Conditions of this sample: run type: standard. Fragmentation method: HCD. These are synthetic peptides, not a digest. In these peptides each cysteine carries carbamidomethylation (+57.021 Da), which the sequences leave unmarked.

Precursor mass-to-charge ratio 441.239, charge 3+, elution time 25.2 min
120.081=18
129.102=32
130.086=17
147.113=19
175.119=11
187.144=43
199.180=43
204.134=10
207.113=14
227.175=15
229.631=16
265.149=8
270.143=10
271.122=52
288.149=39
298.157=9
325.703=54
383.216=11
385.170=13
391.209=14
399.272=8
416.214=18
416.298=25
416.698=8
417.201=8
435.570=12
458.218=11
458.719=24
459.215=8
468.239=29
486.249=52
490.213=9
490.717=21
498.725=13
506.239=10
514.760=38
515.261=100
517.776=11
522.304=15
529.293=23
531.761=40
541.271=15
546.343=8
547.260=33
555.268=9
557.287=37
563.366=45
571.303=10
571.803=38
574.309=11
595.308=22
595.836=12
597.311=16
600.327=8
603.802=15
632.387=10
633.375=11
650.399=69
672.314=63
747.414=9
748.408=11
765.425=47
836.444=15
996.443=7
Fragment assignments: Imm-F at 120.081; y1-H2O at 129.102; y1-NH3 at 130.086; y1 at 147.113; int. PTA at 270.143; b2-NH3 at 271.122; b2 at 288.149; y5++ at 325.703; y6++ at 383.216; int. PTAD at 385.170; int. SFR at 391.209; y3-NH3 at 399.272; y3 at 416.298; b4-H2O at 468.239; b4 at 486.249; int. DSFR at 506.239; a5 at 529.293; b9++ at 531.761; y4-NH3 at 546.343; b5 at 557.287; y4 at 563.366; y10++ at 595.836; y5-H2O at 632.387; y5-NH3 at 633.375; y5 at 650.399; b6 at 672.314; y6-H2O at 747.414; y6 at 765.425
Plausible peptides: {"MRPTADSFRLK": "very strong"}
Mods: none; Intensity explained: 53%; Backbone bonds with an ion: 9 of 10; Observed mass: 1320.695 Da; Stretches of unproven order: P3-T4